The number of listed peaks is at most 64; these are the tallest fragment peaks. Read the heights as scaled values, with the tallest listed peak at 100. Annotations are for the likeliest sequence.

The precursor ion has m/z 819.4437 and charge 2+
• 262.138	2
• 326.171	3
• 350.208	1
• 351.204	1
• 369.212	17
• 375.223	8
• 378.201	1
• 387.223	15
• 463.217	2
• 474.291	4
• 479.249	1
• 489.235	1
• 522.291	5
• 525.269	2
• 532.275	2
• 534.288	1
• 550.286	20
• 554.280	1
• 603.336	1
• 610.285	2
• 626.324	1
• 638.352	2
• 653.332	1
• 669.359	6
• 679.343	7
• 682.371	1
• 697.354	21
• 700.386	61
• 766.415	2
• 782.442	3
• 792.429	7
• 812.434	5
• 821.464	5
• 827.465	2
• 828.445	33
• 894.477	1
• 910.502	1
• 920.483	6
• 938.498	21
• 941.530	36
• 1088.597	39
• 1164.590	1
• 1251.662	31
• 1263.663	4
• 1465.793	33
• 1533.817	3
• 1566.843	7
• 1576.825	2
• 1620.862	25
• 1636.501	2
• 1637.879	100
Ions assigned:
m/z 262.14: y2
m/z 375.22: y3
m/z 474.29: y4
m/z 603.34: y5
m/z 700.39: y6
m/z 828.45: y7
m/z 941.53: y8
m/z 1088.60: y9
m/z 1251.66: y10
m/z 1465.79: y11
m/z 1566.84: y12
m/z 387.22: b3
m/z 550.29: b4
m/z 697.35: b5
m/z 938.50: b7
m/z 1164.59: b9
m/z 1263.66: b10
m/z 682.37: y6-H2O
m/z 369.21: b3-H2O
m/z 532.28: b4-H2O
m/z 679.34: b5-H2O
m/z 792.43: b6-H2O
m/z 920.48: b7-H2O
m/z 522.29: a4
m/z 669.36: a5
m/z 910.50: a7
m/z 1637.88: p
m/z 326.17: internal-PEV
m/z 350.21: internal-K(hib)Y-CO
m/z 378.20: internal-K(hib)Y
m/z 479.25: internal-TK(hib)Y
m/z 525.27: internal-K(hib)YF
m/z 554.28: internal-PEVLD
m/z 638.35: internal-K(hib)YFL
Proposed peptide: ATK(hib)YFLQPEVLDK [0.90]
Monoisotopic mass: 1636.8712 Da
Precursor mass error: +1.0 ppm
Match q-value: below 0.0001
Taxon: Mus musculus
Residues whose order the peaks leave open: D12-K13

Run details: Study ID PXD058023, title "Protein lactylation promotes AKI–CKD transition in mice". Origin (species): Mus musculus. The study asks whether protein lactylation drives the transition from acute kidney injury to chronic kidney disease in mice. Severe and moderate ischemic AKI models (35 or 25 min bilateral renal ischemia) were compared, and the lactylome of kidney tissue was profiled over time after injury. Sample conditions: material: kidney. The enzyme used for digestion was trypsin. MS used: timsTOF Pro. Processing: isotope clusters collapsed and converted to charge 1; other peaks left as measured.